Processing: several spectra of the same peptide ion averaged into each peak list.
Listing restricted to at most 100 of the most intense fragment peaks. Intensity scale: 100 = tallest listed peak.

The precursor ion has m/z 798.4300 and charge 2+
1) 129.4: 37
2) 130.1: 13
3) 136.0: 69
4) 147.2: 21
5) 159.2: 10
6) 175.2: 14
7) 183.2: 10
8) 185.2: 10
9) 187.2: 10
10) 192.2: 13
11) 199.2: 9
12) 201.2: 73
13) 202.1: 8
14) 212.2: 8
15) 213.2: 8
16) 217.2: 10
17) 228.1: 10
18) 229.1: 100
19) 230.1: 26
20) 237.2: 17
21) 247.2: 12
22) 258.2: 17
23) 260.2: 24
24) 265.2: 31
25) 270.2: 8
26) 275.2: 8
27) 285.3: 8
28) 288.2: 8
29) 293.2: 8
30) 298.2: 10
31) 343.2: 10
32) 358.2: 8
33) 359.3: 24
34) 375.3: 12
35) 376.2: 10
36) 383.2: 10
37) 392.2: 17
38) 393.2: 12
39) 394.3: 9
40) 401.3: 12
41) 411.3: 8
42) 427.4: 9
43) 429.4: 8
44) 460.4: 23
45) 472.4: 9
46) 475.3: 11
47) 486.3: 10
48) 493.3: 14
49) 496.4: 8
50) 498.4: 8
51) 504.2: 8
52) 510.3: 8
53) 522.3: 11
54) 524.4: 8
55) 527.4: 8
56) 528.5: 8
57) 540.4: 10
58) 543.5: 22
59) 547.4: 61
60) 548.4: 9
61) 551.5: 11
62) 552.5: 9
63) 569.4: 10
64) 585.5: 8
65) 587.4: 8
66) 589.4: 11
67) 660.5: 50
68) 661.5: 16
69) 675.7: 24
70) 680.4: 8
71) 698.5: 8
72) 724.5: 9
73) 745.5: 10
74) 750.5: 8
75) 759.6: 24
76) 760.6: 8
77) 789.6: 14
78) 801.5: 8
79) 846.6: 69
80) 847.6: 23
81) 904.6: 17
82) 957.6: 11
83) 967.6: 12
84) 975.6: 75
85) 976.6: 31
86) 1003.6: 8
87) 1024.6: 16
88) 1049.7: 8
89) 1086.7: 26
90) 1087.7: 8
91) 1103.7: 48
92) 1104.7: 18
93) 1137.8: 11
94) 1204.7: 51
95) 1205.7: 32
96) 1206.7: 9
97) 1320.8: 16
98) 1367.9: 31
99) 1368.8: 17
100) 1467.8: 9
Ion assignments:
y1+ +K: 147.2
y2+ +L: 260.2
y3+ +V: 359.3
y4+ +T: 460.4
y5+ +S: 547.4
y6+ +I: 660.5
y7+ +V: 759.6
y8+ +S: 846.6
y9+ +E: 975.6
y10+ +Q: 1103.7
y11+ +T: 1204.7
y12+ +Y: 1367.9
b2+ +VE: 229.1
b3+ +Y: 392.2
b4+ +T: 493.3
b6+ +QE: 750.5
b9+ +SVI: 1049.7
y1-NH3+: 130.1
y10-NH3+: 1086.7
b4-H2O+: 475.3
a2+: 201.2
precursor-H2O++: 789.6
immonium Y: 136.0
y5+ iso1: 548.4
y6+ iso1: 661.5
y7+ iso1: 760.6
y8+ iso1: 847.6
y9+ iso1: 976.6
y10-NH3+ iso1: 1087.7
y10+ iso1: 1104.7
y11+ iso1: 1205.7
y12+ iso1: 1368.8
Possible peptides:
* VEYTQESVISTVLK - very strong, 99%
Calculated monoisotopic mass: 1594.8454 Da | Bond coverage: 12 of 13

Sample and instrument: Organism of origin: Zea mays. Fragmentation | HCD. Fragment m/z values are accurate only to about 0.5.